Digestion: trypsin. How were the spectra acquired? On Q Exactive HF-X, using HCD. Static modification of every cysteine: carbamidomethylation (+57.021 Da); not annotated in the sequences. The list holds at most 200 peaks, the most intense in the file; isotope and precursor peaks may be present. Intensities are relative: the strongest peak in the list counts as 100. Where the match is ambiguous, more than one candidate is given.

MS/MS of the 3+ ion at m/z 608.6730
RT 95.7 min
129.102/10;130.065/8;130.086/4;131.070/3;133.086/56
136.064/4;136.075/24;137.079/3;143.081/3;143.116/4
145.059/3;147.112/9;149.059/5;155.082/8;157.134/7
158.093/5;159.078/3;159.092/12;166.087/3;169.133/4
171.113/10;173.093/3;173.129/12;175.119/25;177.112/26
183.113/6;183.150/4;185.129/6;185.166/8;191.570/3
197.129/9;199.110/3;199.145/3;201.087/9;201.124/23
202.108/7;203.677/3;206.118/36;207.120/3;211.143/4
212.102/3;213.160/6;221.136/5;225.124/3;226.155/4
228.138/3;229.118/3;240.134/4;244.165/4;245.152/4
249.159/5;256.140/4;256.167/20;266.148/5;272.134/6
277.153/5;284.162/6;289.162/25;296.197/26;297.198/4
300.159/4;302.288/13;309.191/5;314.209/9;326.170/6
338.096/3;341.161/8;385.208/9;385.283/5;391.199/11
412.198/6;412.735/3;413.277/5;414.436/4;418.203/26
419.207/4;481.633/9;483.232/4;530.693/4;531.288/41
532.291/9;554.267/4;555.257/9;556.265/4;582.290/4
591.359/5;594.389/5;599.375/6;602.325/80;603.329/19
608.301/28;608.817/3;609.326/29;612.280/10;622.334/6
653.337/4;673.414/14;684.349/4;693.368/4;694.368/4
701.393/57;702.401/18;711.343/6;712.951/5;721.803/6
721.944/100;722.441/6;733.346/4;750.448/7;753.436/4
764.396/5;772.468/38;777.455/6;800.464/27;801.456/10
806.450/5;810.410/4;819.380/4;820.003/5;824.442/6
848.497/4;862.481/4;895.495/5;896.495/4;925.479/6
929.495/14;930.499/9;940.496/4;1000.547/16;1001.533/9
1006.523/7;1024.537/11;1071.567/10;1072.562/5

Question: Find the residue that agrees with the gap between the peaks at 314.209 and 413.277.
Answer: Observed 99.068, residue mass 99.068, matched to valine (V).

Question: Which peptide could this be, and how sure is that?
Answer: LSLVGPWAAEVVALENR
Assignment confidence: near certain, 99%
Alternatives: none in contention

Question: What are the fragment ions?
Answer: y1-NH3 (158.093), imm W (159.092), a2 (173.129), y1 (175.119), b2-H2O (183.113), b2 (201.124), y4^2 (266.148), y2-NH3 (272.134), y2 (289.162), b3-H2O (296.197), b3-H2O M+1 (297.198), b3 (314.209), internal-GPW (341.161), a4 (385.283), internal-GPWA (412.198), b4 (413.277), y3 (418.203), y3 M+1 (419.207), y4 (531.288), y4 M+1 (532.291), internal-PWAAE (555.257), internal-PWAAE M+1 (556.265), y5 (602.325), y5 M+1 (603.329), y6 (701.393), y6 M+1 (702.401), b7 (753.436), y7 (800.464), b8-H2O (806.450), b9 (895.495), b9 M+1 (896.495), y8 (929.495), y8 M+1 (930.499), y9 (1000.547), b10-H2O (1006.523), b10 (1024.537), y10 (1071.567), y10 M+1 (1072.562)